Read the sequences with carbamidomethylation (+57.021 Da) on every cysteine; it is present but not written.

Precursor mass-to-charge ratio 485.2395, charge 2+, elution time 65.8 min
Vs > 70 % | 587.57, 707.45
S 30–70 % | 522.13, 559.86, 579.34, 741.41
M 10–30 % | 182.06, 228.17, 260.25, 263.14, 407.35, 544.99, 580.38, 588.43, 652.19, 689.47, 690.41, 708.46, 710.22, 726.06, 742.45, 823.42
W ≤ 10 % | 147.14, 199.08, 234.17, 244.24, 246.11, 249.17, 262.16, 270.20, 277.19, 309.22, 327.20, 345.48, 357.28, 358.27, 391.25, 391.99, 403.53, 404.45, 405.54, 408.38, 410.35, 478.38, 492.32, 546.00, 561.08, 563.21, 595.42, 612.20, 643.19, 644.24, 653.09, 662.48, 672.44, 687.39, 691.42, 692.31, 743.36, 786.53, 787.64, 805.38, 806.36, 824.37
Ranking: {"DM(ox)QTAFLK": 0.99}
Molecular formula: C42H68N10O14S
Bonds covered: 6 of 7
Protein: LPS biosynthesis protein WbpG (wbpG, Q6MME4)
Residues whose order the peaks leave open: D1-M2
Labelled peaks: 147.14: y1, 260.25: y2, 407.35: y3, 478.38: y4, 579.34: y5, 707.45: y6, 263.14: b2, 391.25: b3, 492.32: b4, 563.21: b5, 710.22: b6, 823.42: b7, 689.47: y6-H2O, 690.41: y6-NH3, 246.11: b2-NH3, 805.38: b7-H2O, 408.38: y3 13C, 580.38: y5 13C, 691.42: y6-NH3 13C, 708.46: y6 13C, 824.37: b7 13C

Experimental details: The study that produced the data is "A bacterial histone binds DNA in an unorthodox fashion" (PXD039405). Sample details: organism: Bdellovibrio bacteriovorus; material: cells; extract: sucrose gradient top fraction (soluble cytosolic proteins); method: LTQ Orbitrap Velos, CID, 120 min stepped gradient. Peptides were produced with trypsin as the protease. MS2 fragmentation method: CID. Expect fragment mass errors of up to 0.5 m/z.